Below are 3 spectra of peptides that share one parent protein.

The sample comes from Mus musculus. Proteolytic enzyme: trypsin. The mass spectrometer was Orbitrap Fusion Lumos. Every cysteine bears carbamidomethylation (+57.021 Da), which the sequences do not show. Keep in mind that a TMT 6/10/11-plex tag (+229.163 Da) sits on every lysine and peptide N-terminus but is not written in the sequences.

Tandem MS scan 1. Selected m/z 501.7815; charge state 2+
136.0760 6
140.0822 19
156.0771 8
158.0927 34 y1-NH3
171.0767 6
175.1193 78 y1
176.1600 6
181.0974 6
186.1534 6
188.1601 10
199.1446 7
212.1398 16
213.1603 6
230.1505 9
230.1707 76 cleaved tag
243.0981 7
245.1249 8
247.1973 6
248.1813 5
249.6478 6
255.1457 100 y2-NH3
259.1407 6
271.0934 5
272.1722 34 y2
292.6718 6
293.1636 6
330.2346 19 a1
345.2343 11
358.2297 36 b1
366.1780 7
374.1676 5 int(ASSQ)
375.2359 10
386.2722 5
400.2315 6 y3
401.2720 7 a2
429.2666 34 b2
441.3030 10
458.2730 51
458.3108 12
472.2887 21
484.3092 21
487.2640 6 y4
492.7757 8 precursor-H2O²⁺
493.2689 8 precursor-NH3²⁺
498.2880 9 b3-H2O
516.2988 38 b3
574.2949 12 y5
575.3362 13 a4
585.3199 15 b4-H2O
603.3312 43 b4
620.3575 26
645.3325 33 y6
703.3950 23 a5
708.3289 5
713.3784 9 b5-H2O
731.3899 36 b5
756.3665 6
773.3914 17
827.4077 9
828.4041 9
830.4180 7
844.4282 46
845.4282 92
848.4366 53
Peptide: QASSQPR - near certain, 99%

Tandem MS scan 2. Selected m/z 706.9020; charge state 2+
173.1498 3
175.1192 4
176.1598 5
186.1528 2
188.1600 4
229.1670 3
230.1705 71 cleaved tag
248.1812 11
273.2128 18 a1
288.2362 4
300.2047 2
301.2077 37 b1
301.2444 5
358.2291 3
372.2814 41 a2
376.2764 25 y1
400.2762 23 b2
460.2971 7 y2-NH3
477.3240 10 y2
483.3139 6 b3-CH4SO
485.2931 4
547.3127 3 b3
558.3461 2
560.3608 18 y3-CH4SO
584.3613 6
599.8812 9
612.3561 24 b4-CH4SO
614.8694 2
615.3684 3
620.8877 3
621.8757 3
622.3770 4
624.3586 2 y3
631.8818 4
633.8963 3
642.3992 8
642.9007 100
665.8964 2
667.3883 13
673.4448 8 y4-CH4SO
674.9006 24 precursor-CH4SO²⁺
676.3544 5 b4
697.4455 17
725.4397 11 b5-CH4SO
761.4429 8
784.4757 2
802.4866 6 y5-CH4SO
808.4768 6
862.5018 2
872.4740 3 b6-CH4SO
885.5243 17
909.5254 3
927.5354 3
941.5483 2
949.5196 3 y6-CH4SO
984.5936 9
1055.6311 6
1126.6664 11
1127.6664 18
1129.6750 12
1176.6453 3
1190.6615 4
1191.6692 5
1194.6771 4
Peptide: AVM(+15.99)EIM(+15.99)TK - near certain, 99%

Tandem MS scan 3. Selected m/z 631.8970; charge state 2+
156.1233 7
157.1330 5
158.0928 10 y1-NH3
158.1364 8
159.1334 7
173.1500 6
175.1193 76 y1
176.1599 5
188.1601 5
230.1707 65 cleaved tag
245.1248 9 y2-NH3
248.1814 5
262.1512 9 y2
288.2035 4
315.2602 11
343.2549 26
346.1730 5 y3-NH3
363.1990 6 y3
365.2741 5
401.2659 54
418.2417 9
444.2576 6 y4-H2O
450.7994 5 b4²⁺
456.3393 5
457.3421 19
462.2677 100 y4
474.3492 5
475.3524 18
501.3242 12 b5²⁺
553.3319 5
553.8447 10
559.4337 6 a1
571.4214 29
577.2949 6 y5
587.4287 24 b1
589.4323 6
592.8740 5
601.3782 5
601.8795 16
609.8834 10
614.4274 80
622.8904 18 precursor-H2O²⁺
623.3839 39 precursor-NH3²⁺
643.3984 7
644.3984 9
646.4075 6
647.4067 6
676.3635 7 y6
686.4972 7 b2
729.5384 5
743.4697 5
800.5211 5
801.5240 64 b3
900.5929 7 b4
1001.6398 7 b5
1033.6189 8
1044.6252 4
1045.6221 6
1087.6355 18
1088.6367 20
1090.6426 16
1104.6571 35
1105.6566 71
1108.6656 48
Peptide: KVDVTSR - near certain, 99%

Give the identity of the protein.
Endophilin-A1 (Sh3gl2, Q62420).

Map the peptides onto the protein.
KVDVTSR (39-45), AVMEIMTK (46-53), QASSQPR (246-252).

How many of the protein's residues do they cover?
Sequence coverage: 22/352 residues, 6%.